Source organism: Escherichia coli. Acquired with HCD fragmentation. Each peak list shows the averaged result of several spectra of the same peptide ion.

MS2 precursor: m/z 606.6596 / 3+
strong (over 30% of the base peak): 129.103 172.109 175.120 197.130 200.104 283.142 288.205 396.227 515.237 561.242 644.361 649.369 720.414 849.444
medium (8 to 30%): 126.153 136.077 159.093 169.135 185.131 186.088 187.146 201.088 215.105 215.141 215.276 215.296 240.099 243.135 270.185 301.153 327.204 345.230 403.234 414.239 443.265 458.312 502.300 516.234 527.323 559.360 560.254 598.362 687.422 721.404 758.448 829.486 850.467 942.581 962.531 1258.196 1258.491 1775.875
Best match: [Carboxymethyl]-AATILAEQLEAFVDLR
Assignment confidence: very high, 99%
Alternative assignments: nothing close
Chemical formula: C81H132N20O27; Monoisotopic mass: 1816.9571 Da; Intensity explained: 27%; Cleavages seen: 9 of 15; From protein: DNA-directed RNA polymerase subunit alpha (rpoA, P0A7Z4); Residues: 220-235; Species: Escherichia coli; Order not shown by the fragments: A1-A2, T3-Q8
Identified fragments: 175.12 [y1]; 201.09 [b2]; 243.14 [y4-17^2]; 288.21 [y2]; 403.23 [y3]; 502.30 [y4]; 649.37 [y5]; 720.41 [y6]; 849.44 [y7]; 962.53 [y8]